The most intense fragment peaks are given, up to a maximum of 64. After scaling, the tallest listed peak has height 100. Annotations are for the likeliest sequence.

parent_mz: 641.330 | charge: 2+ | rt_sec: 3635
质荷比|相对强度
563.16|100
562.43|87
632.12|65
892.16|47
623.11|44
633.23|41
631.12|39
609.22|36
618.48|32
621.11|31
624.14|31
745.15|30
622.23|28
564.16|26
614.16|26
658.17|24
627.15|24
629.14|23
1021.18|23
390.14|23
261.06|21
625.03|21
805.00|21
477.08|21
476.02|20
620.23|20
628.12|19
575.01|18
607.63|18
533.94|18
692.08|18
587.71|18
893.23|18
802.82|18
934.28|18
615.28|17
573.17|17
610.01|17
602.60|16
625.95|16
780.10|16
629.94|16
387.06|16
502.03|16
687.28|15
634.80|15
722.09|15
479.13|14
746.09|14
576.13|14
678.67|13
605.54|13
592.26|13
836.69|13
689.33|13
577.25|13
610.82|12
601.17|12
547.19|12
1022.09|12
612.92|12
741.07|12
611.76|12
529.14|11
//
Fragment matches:
387.06,y3
502.03,y4
601.17,y5
658.17,y6
745.15,y7
892.16,y8
1021.18,y9
261.06,b2
390.14,b3
780.10,b7
632.12,precursor-18^2+
746.09,y7 isotope
893.23,y8 isotope
1022.09,y9 isotope
Possible sequences:
#1 M(ox)LEFSGVDVLR (confidence 0.99)
Modified residues: oxidation on M1 | Chemical formula: C56H92N14O18S | Explained intensity: 23% | Bonds covered: 7 of 10 | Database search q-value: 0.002 | Order not fixed by the main ion series: M1-L2, V9-R11

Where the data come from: Digestion enzyme: trypsin. Fragmentation | CID. Fragment masses are of low resolution, good to about 0.5 m/z.